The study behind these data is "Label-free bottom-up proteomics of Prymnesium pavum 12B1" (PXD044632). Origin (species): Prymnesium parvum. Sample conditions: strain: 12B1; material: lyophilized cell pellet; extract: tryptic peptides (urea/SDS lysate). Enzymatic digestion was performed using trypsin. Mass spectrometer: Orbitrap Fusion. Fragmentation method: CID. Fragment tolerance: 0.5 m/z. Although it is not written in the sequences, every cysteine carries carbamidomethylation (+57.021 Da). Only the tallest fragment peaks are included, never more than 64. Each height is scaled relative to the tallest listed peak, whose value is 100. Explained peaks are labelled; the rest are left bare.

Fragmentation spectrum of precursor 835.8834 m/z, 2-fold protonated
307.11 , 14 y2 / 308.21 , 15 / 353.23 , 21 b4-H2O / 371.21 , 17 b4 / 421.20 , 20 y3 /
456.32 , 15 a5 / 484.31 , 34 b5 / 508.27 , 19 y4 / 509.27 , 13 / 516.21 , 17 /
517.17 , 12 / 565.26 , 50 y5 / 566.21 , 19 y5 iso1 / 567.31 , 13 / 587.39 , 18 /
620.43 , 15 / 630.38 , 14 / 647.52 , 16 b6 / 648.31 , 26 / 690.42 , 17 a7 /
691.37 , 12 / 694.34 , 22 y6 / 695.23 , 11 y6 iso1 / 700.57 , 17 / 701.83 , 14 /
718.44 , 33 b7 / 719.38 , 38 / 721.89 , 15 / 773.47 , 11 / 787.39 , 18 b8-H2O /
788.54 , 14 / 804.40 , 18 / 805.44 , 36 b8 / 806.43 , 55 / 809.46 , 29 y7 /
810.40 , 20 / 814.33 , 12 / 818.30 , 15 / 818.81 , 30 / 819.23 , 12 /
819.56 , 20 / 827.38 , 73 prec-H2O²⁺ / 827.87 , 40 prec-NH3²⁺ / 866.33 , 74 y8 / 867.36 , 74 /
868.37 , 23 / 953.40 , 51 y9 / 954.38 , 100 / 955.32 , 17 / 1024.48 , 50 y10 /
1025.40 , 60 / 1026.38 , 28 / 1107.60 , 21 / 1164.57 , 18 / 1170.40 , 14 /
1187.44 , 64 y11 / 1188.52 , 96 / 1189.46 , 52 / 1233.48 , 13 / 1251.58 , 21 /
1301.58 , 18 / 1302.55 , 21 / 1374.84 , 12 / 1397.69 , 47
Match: GISLLYASGDEGSNCK - near certain
Calculated mass: 1669.7618 Da
Mass error: -5.7 ppm
Explained intensity: 41%
Bonds covered: 11 of 15
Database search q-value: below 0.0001
From protein: Peptidase S53 domain-containing protein (AB1Y20_018195, A0AB34JMS3)
Order not fixed by the main ion series: G1-L4, C15-K16